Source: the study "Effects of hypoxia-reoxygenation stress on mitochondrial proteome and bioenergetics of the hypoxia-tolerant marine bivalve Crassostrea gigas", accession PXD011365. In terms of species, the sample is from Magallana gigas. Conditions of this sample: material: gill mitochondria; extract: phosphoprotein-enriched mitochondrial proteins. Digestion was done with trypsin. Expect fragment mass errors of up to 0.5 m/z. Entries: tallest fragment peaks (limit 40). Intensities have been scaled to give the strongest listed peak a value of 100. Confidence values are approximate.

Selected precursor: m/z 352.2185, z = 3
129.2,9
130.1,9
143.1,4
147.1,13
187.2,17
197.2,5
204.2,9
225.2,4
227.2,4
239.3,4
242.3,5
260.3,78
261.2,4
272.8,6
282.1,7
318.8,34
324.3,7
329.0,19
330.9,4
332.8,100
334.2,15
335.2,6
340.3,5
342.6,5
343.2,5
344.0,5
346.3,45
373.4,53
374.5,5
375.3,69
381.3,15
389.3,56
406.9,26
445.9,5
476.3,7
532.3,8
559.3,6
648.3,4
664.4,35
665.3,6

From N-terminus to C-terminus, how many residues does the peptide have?
Residue count: 8.

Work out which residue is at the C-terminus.
Lysine (K)

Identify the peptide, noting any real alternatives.
EIRPWIIK
Assignment confidence: 99%

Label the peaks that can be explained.
147.1 y(1)
260.3 y(2)
373.4 y(3)
187.2 y(3)^2+
559.3 y(4)
329.0 y(5)^2+
406.9 y(6)^2+
129.2 y(1)-H2O
130.1 y(1)-NH3
242.3 y(2)-H2O
225.2 b(2)-H2O
381.3 b(3)-H2O
332.8 b(5)-H2O^2+
389.3 b(6)-H2O^2+
346.3 prec-H2O^3+
374.5 y(3) M+1